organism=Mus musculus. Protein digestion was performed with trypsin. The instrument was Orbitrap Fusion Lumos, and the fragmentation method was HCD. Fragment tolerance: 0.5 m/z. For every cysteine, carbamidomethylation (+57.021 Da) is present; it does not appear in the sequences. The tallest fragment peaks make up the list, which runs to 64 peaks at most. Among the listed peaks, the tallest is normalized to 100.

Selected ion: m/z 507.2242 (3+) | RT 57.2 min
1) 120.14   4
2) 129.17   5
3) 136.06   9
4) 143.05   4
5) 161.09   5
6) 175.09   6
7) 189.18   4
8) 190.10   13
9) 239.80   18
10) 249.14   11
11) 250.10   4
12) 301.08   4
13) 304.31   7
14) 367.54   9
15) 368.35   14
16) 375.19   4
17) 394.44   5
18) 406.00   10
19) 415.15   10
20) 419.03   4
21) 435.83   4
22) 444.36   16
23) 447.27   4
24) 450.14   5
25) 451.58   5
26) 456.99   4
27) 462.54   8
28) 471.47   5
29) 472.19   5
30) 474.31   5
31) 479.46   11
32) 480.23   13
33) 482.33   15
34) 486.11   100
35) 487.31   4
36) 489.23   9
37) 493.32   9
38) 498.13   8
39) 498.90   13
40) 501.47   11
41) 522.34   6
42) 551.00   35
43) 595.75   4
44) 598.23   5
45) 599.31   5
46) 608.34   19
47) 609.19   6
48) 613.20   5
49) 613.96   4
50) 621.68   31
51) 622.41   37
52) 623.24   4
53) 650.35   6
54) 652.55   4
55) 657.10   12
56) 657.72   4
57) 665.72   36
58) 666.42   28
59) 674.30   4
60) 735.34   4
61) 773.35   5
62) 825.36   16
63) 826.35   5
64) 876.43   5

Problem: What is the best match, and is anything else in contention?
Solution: [Acetyl]-M[Oxidation]DDHNLEEFRR
How sure: 0.99

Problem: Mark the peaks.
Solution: 665.72: y10(2+), 551.00: y8(2+), 608.34: y9(2+), 239.80: y3(2+), 444.36: y10(3+), 482.33: y7(2+), 190.10: b1, 501.47: parent-H2O(3+), 406.00: y9(3+), 367.54: y8(3+), 175.09: y1, 120.14: immonium F